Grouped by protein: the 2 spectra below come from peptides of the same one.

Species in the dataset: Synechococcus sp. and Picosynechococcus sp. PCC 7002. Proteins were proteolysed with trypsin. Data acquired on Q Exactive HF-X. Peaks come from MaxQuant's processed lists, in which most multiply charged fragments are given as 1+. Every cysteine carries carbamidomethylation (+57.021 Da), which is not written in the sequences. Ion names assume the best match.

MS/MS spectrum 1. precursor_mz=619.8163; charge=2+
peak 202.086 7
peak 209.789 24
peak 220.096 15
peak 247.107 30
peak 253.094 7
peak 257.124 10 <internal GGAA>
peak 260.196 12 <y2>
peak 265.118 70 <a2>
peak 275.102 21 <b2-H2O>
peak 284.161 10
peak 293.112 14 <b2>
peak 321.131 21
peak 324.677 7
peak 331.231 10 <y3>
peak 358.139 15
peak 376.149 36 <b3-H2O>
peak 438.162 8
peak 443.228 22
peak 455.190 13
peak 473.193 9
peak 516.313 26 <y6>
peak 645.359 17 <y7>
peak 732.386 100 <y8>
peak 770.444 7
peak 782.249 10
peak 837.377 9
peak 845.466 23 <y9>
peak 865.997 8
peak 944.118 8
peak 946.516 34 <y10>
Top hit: EYTISEGGAAIK, probability 99%

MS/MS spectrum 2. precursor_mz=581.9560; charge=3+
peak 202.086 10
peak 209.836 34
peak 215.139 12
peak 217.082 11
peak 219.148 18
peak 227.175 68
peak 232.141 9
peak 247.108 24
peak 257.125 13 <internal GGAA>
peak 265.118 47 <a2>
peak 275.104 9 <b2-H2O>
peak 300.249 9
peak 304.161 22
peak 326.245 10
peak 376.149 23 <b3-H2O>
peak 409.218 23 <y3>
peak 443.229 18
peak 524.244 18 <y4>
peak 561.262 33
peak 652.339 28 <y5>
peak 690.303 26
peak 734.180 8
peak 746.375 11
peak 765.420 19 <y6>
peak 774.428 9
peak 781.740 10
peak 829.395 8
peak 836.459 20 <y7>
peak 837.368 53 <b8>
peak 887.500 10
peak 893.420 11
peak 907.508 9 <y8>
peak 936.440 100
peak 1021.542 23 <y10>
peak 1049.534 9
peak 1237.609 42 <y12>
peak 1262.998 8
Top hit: EYTISEGGAAIKDSFR, probability 99%

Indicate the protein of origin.
Circadian clock oscillator protein KaiC (kaiC, Q6L8L5, Picosynechococcus sp.).

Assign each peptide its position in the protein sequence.
EYTISEGGAAIK (466-477), EYTISEGGAAIKDSFR (466-481).

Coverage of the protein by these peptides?
Coverage: 16 of 516 residues, 3%.